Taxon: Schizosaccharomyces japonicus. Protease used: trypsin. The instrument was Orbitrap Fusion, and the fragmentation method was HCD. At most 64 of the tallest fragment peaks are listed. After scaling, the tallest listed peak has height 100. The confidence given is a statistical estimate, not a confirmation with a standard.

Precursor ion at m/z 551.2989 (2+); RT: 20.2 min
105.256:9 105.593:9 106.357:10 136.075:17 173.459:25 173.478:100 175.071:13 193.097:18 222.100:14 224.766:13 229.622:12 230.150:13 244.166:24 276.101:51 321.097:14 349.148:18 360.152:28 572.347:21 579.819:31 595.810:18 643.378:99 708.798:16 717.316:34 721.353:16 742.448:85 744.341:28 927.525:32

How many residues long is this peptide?
11 residues in total.

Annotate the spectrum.
643.378 = y6 | 742.448 = y7 | 927.525 = y9 | 360.152 = b4 | 244.166 = y2 | 572.347 = y5 | 175.071 = b2

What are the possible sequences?
* SSGQVATNLPK (confidence 99%)